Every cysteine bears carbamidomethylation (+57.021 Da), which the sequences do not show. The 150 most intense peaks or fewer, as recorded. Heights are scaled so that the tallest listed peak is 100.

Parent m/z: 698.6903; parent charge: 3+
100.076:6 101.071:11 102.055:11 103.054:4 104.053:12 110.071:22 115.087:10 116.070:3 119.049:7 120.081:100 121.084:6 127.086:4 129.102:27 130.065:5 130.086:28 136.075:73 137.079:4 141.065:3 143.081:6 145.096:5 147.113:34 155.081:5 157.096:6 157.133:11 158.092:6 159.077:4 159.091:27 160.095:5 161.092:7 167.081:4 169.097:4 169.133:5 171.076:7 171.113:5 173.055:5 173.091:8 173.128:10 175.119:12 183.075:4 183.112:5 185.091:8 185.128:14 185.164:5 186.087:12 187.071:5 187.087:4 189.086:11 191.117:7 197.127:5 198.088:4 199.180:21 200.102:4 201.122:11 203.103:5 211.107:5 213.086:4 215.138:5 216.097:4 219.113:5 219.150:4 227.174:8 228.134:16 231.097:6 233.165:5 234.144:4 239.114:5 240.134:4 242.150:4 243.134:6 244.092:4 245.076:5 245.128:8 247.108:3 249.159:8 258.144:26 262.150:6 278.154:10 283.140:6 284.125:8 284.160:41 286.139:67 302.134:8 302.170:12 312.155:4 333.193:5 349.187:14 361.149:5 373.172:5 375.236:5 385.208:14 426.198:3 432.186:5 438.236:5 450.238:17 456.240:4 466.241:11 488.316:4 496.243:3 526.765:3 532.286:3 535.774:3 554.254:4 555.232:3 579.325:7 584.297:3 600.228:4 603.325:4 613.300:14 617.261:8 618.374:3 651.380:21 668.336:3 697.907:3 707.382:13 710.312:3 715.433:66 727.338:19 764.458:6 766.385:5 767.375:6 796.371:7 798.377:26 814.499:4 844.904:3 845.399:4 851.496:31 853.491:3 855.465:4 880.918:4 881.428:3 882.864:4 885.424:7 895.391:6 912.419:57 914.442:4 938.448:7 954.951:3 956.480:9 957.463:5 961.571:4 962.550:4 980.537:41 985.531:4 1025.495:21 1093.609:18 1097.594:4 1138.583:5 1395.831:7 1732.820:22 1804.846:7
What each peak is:
mz,ion
147.113,y(1)
278.154,y(2)
349.187,y(3)
450.238,y(4)
613.300,y(5)
727.338,y(6)
798.377,y(7)
912.419,y(8)
1025.495,y(9)
1138.583,y(10)
173.055,b(2)
286.139,b(3)
385.208,b(4)
584.297,b(6)
885.424,b(9)
956.480,b(10)
129.102,y(1)-H2O
130.086,y(1)-NH3
710.312,y(6)-NH3
895.391,y(8)-NH3
496.243,b(5)-NH3
668.336,b(7)-NH3
796.371,b(8)-H2O
938.448,b(10)-H2O
258.144,a(3)
284.125,int ATE-H2O
302.134,int ATE
373.172,int ATEA
101.071,immonium Q
102.055,immonium E
104.053,immonium M
136.075,immonium Y
137.079,immonium Y iso1
Top candidate: DGLVQATEAALLNANYTAMK (prob. 0.99)
PTMs: none
Elemental formula: C90H148N24O31S
Calculated mass: 2093.0463 Da
Mass error: +1.3 ppm
Explained intensity: 36%
Bonds covered: 15 of 19
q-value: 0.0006
Measured neutral mass: 2093.049 Da
Order not shown by the fragments: D1-G2, Q5-A6, T7-A9

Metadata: The digesting enzyme was trypsin. Data acquired on Q Exactive. Multiply charged fragments may be listed at their singly charged m/z, since the data were charge-deconvoluted.